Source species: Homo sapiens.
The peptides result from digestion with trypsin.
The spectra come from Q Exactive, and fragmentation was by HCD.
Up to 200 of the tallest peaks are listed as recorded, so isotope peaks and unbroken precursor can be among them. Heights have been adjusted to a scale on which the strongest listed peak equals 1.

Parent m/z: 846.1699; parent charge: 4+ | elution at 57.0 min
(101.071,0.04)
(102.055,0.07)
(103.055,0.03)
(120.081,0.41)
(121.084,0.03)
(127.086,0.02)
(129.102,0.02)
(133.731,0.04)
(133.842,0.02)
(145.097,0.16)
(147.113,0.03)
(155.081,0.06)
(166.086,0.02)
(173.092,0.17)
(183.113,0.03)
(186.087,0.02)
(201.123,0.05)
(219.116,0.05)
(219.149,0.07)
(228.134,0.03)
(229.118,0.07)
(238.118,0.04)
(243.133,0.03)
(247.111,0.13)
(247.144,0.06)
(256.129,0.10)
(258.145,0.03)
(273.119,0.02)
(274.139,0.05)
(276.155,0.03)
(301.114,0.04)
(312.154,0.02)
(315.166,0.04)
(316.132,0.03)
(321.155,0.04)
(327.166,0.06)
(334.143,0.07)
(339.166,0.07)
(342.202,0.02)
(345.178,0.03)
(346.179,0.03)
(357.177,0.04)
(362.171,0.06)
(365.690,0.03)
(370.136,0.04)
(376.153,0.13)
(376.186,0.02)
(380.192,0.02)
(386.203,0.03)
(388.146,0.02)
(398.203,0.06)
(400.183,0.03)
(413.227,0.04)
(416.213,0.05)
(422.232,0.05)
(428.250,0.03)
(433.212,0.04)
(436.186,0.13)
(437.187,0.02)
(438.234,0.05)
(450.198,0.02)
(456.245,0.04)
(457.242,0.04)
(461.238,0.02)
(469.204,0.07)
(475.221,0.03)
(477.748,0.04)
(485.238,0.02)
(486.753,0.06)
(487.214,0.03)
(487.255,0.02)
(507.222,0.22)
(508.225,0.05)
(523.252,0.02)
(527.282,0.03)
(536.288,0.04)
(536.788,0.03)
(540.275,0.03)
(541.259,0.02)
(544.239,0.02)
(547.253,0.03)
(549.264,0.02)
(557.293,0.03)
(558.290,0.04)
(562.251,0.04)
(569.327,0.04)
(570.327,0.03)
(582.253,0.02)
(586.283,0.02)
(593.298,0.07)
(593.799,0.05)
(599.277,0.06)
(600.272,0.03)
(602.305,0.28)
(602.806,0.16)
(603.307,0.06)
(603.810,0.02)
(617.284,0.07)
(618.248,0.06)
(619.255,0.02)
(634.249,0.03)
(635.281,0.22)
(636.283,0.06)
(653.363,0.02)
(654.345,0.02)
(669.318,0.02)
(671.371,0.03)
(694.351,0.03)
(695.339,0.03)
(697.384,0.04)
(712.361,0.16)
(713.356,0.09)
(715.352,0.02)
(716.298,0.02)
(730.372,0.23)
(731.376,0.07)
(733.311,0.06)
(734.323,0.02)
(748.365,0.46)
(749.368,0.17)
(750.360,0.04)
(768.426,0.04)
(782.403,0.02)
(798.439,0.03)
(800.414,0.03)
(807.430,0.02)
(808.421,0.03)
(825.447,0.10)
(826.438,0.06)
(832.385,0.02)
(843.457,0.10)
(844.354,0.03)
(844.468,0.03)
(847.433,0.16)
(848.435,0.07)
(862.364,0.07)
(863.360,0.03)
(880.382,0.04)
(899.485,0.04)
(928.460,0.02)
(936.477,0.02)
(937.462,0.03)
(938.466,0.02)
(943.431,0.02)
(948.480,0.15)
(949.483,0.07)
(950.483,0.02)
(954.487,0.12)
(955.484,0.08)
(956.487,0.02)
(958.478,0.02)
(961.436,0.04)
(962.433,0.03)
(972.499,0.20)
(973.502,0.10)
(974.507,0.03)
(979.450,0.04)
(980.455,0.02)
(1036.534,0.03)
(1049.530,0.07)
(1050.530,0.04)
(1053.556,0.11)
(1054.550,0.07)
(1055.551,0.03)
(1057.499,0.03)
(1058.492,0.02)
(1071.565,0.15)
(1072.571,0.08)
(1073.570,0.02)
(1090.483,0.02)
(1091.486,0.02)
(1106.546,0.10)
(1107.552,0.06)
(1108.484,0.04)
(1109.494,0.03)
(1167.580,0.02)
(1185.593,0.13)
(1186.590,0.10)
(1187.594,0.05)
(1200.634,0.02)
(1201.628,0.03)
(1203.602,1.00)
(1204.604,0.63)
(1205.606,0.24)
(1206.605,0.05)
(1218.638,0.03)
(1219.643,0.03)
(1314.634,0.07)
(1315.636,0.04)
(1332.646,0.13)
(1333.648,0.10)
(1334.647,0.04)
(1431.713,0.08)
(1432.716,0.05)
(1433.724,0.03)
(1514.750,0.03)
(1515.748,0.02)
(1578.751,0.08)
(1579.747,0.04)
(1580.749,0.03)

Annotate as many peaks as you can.
y1 (147.113); y2 (276.155); y3 (436.186); y4 (507.222); y5 (635.281); y6 (748.365); y8 (948.480); y9 (1049.530); y10 (1106.546); y11 (1203.602); y11++ (602.305); y12 (1332.646); y13 (1431.713); y14 (1578.751); b2 (173.092); b3 (274.139); b4 (345.178); b5 (416.213); b7 (617.284); b8 (730.372); b9 (843.457); b10 (972.499); b11 (1071.565); b12 (1218.638); y1-H2O (129.102); y2-H2O (258.145); y5-NH3 (618.248); y11-H2O (1185.593); y11-H2O++ (593.298); y12-H2O (1314.634); y14-CH4SO (1514.750); b2-H2O (155.081); b3-H2O (256.129); b4-H2O (327.166); b5-H2O (398.203); b6-H2O (485.238); b7-H2O (599.277); b8-H2O (712.361); b9-H2O (825.447); b10-H2O (954.487); b11-H2O (1053.556); b12-H2O (1200.634); a2 (145.097); int. TV-H2O (183.113); int. GQ (186.087); int. TV (201.123); int. VM[Oxidation]-CO (219.116); int. VF-CO (219.149); int. NL (228.134); int. EV (229.118); int. IE (243.133); int. VM[Oxidation] (247.111); int. VF (247.144); int. ASN (273.119); int. DGQ (301.114); int. SNL (315.166); int. SVM[Oxidation]-H2O (316.132); int. SVM[Oxidation] (334.143); int. IEV (342.202); int. VM[Oxidation]V (346.179); int. PGTT (357.177); int. FVD (362.171); int. M[Oxidation]VE (376.153); int. EVF (376.186); int. ASNL (386.203); int. DGQS (388.146); int. VDGQ (400.183); int. SNLI (428.250); int. SVM[Oxidation]V (433.212); int. PGTTV (456.245); int. VFVD (461.238); int. VM[Oxidation]VE (475.221); int. PGTTVL (569.327); imm. Q (101.071); imm. E (102.055); imm. F (120.081); imm. F isotope (121.084); y3 isotope (437.187); y4 isotope (508.225); int. PGTTVL isotope (570.327); y11-H2O++ isotope (593.799); y11++ isotope (602.806); y11++ 2nd isotope (603.307); y11++ 3rd isotope (603.810); y5-NH3 isotope (619.255); y5 isotope (636.283); b8 isotope (731.376); y6 isotope (749.368); y8 isotope (949.483); y8 2nd isotope (950.483); b10-H2O isotope (955.484); b10-H2O 2nd isotope (956.487); b10 isotope (973.502); b10 2nd isotope (974.507); y9 isotope (1050.530); b11 isotope (1072.571); b11 2nd isotope (1073.570); y10 isotope (1107.552); y11-H2O isotope (1186.590); y11-H2O 2nd isotope (1187.594); b12-H2O isotope (1201.628); y11 isotope (1204.604); y11 2nd isotope (1205.606); y11 3rd isotope (1206.605); b12 isotope (1219.643); y12-H2O isotope (1315.636); y12 isotope (1333.648); y12 2nd isotope (1334.647); y13 isotope (1432.716); y13 2nd isotope (1433.724); y14-CH4SO isotope (1515.748); y14 isotope (1579.747); y14 2nd isotope (1580.749)

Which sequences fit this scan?
TATAASNLIEVFVDGQSVM[Oxidation]VEPGTTVLQAC[Carbamidomethyl]EK
Match probability: 0.99